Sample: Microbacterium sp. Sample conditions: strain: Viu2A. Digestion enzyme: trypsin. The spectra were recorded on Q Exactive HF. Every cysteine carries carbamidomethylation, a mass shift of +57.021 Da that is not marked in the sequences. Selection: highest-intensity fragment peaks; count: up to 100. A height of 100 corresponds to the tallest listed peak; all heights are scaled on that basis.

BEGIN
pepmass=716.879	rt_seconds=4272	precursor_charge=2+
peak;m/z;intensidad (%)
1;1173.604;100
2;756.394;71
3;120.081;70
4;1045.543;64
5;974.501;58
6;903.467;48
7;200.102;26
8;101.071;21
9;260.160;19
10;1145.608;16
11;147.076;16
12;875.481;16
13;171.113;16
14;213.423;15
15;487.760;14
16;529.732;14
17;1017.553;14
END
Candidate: ARLESAQFAAQLGA [highly likely, 90%]
Modifications: none
Elemental formula: C62H101N19O20
Calculated monoisotopic mass: 1431.7470 Da
Explained intensity: 92%
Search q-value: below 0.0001
Stretches of unproven order: A1-Q7, G13-A14
Fragment matches:
ion	m/z
imm Q	101.071
imm F	120.081
y2	147.076
internal LG	171.113
internal AQ	200.102
y3	260.160
b9^2	487.760
b7	756.394
b8	903.467
b9	974.501
a10	1017.553
b10	1045.543
a11	1145.608
b11	1173.604